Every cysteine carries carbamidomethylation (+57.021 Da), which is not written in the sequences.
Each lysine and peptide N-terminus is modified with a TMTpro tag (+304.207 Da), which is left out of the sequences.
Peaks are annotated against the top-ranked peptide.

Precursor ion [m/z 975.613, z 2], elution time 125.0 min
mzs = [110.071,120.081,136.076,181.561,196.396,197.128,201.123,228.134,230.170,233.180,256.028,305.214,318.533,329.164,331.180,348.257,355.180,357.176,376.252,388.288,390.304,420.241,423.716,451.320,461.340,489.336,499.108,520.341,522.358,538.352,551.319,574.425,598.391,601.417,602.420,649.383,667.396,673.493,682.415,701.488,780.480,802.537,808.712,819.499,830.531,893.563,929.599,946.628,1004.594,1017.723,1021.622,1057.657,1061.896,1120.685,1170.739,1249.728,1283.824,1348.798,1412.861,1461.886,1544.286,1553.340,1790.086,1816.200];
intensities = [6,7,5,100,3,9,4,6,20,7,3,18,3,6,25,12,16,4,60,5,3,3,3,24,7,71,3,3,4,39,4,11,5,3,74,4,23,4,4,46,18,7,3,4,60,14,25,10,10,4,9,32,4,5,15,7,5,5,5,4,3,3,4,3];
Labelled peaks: y1 +K at 451.320, y2 +S at 538.352, y3 +E at 667.396, y4 +L at 780.480, y5 +L at 893.563, y6 +Q at 1021.622, y7 +V at 1120.685, y8 +E at 1249.728, y9 +V at 1348.798, y10 +L at 1461.886, b1 +A at 376.252, b2 +L at 489.336, b3 +L at 602.420, b4 +V at 701.488, b5 +E at 830.531, b6 +V at 929.599, b7 +Q at 1057.657, b8 +L at 1170.739, b9 +L at 1283.824, b10 +E at 1412.861, y2-18 at 520.341, y3-18 at 649.383, y6-17 at 1004.594, a1 at 348.257, a2 at 461.340, a3 at 574.425, a4 at 673.493, a5 at 802.537, internal-VQ at 228.134, internal-EVQ at 357.176, intact tag at 305.214
Possible identities: {"ALLVEVQLLESK": 0.99}
Mods: only the fixed ones; Chemical formula: C77[13C]14H158N16[15N]4O25; Bonds covered: 11 of 11; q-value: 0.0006; Residues whose order the peaks leave open: none

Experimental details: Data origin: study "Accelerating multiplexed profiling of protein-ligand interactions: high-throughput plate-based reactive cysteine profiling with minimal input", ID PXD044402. This sample is of Homo sapiens origin. Cleavage enzyme: trypsin. MS instrument: Orbitrap Eclipse | fragmentation: HCD.